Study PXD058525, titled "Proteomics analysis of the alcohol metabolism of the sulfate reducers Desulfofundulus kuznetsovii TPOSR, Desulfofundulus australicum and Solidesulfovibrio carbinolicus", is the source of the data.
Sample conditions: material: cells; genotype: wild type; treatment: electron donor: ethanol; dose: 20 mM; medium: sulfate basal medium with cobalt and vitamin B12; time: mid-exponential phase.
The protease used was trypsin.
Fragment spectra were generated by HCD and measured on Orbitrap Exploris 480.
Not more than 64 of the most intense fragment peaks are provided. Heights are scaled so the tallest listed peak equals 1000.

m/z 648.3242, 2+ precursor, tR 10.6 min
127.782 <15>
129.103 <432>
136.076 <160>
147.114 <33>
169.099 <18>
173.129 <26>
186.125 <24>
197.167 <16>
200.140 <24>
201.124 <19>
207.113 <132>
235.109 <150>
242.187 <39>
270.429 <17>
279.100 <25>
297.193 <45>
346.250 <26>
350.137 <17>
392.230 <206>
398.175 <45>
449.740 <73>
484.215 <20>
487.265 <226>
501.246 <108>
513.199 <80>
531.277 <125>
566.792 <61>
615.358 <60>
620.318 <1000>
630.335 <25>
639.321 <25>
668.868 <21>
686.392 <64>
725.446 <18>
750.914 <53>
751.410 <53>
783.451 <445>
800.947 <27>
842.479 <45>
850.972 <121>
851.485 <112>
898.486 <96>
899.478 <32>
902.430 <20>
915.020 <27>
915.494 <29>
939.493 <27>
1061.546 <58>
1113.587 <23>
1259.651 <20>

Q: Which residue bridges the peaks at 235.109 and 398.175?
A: The step is 163.066; tyrosine (Y) has residue mass 163.063 and matches it.

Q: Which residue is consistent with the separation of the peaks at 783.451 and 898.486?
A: The step is 115.035; aspartate (D) has residue mass 115.027 and matches it.

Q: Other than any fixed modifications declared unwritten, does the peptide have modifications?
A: The answer is no.

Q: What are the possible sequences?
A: YAYDPAKPAGSR, probability 0.99

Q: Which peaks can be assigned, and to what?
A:
- immonium Y, 136.076
- internal PA, 169.099
- internal AK, 200.140
- a2+, 207.113
- b2+, 235.109
- internal YD, 279.100
- internal PAK, 297.193
- internal AYD, 350.137
- y8++, 392.230
- b3+, 398.175
- y9++, 449.740
- y5+, 487.265
- b4+, 513.199
- y10++, 531.277
- y11++, 566.792
- y6+, 615.358
- prec-H2O++, 639.321
- y7+, 686.392
- y8+, 783.451
- y9+, 898.486
- y10+, 1061.546